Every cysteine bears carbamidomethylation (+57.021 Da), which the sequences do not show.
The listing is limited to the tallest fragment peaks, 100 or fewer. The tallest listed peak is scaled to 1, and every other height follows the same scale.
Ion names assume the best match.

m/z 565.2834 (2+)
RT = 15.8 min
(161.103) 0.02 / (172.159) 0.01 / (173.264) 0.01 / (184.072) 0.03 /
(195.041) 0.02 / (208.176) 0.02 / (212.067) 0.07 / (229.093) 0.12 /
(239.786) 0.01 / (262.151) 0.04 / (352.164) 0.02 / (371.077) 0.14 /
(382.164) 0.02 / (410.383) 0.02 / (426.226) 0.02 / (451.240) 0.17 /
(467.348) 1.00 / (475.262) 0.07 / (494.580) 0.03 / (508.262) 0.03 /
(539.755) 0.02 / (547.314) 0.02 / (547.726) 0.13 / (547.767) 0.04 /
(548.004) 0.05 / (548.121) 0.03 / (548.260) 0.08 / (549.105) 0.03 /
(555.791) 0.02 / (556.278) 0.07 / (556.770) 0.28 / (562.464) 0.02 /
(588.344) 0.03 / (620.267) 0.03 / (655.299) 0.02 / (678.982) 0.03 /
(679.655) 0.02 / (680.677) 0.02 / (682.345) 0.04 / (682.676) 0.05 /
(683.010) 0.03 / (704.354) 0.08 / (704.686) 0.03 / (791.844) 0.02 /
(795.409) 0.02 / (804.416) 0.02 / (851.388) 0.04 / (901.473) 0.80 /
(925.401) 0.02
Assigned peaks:
262.151	y2
475.262	y4
588.344	y5
804.416	y7
901.473	y8
451.240	y8^2
508.262	y9^2
229.093	b2
655.299	b6
212.067	b2-17
851.388	b8-17
556.278	parent-18^2
556.770	parent-17^2
Sequence: NNPDTLNVSR (0.99)
Elemental formula: C45H76N16O18 | Monoisotopic mass: 1128.5523 Da | Cleavages seen: 6 of 9 | Observed mass: 1128.552 Da | Residues the ladder does not order: D4-T5, N7-V8, S9-R10

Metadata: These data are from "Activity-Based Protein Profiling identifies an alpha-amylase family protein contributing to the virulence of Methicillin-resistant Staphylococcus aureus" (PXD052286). In terms of species, the sample is from Staphylococcus aureus. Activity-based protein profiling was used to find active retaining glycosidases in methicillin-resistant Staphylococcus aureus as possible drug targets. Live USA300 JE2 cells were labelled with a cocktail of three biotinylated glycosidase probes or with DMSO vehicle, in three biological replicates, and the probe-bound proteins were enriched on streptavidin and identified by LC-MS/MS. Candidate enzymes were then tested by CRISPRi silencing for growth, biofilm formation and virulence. Enzyme: trypsin. Recorded with CID fragmentation (instrument: LTQ Orbitrap).